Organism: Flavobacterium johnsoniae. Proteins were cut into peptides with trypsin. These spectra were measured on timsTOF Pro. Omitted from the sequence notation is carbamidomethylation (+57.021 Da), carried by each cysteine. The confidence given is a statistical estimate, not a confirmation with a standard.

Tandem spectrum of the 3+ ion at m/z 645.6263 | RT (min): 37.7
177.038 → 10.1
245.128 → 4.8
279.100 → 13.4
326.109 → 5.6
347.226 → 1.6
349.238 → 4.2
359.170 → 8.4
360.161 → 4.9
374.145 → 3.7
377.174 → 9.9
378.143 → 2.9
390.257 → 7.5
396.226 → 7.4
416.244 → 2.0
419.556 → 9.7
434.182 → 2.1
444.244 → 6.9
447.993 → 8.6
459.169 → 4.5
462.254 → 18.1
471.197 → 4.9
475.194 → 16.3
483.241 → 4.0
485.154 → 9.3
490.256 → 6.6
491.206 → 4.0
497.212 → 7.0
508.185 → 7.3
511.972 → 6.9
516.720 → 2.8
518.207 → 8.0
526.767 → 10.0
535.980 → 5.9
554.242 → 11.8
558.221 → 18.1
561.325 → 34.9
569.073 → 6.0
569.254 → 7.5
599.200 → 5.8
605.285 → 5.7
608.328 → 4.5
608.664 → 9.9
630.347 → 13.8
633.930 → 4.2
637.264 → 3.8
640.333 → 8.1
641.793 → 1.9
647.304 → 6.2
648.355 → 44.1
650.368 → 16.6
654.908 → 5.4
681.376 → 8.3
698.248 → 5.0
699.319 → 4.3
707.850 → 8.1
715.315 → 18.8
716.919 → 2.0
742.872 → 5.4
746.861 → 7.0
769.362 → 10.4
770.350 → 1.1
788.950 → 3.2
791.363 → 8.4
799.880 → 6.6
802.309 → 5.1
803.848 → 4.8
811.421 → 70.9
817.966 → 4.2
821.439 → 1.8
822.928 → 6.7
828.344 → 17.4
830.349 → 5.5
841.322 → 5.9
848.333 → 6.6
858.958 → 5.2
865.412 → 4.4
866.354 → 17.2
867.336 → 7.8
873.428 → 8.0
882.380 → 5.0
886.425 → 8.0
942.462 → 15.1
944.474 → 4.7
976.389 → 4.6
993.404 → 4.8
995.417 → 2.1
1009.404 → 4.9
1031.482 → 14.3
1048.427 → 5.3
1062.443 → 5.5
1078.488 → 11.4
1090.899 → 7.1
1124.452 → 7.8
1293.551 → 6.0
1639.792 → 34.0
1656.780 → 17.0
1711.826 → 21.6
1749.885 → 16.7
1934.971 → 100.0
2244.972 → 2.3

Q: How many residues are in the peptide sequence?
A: Length: 16 residues.

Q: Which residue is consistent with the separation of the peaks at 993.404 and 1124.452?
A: They sit 131.048 apart, and that matches methionine (M) (residue mass 131.040).

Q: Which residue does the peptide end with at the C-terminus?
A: It is lysine (K).

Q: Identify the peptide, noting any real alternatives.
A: YDPFNNNQMYSVN[Deamidated]SIK
Confidence: secure
Other contenders: nothing close

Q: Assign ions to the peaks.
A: 279.100 is b2 | 347.226 is y3 | 359.170 is PFN internal | 444.244 is y4-H2O | 462.254 is y4 | 471.197 is NNNQ internal | 526.767 is y9-H2O++ | 561.325 is y5 | 630.347 is y6-H2O | 637.264 is b5 | 648.355 is y6 | 715.315 is PFNNNQ internal | 811.421 is y7 | 848.333 is b7-NH3 | 942.462 is y8 | 976.389 is b8-NH3 | 993.404 is b8 | 1124.452 is b9 | 1656.780 is y14

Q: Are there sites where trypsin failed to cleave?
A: No, none.